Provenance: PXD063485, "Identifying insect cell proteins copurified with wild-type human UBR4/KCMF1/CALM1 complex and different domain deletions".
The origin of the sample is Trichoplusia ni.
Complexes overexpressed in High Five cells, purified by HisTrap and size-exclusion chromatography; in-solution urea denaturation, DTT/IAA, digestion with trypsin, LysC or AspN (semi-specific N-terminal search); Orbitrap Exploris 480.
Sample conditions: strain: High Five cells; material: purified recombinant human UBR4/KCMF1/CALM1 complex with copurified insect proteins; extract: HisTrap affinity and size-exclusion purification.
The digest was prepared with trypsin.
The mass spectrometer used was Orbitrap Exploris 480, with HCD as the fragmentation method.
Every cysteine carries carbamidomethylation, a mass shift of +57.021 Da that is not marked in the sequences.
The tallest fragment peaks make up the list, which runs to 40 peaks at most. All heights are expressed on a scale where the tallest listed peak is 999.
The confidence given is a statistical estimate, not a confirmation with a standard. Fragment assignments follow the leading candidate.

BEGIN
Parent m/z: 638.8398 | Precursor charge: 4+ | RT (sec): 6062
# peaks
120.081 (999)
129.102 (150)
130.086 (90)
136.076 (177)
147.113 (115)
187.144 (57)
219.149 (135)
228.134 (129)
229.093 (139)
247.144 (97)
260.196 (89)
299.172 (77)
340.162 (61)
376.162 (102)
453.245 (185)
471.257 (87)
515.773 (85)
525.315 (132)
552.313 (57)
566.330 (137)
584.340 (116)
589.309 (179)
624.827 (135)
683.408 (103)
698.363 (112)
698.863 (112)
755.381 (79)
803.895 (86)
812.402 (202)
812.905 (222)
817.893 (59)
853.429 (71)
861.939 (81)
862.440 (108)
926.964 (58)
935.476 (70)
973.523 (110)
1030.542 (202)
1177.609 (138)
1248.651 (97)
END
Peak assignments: 147.113 y1, 260.196 y2, 525.315 y4, 247.144 y6 3+, 973.523 y8, 1030.542 y9, 515.773 y9 2+, 1177.609 y10, 589.309 y10 2+, 1248.651 y11, 624.827 y11 2+, 698.363 y12 2+, 755.381 y13 2+, 812.402 y14 2+, 861.939 y15 2+, 935.476 y16 2+, 228.134 b2, 299.172 b3, 471.257 b5, 584.340 b6, 683.408 b7, 129.102 y1-H2O, 130.086 y1-NH3, 803.895 y14-NH3 2+, 853.429 y15-NH3 2+, 926.964 y16-NH3 2+, 453.245 b5-H2O, 566.330 b6-H2O, 229.093 int. NN, 376.162 int. NNF, 120.081 F immonium, 698.863 y12 2+ isotope, 812.905 y14 2+ isotope, 862.440 y15 2+ isotope
Possible sequences: {"INAATIVFVNNFAFGPHVDHQLK": 0.99}
Explained intensity: 90% | Bond coverage: 17 of 22 | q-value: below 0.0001 | Protein: Histone-lysine N-methyltransferase, H3 lysine-79 specific (LOC113496303, A0A7E5VSL0) | Observed mass: 2551.330 Da | Order taken from the database: I1-N2, A4-T5, P16-H17, V18-D19, H20-Q21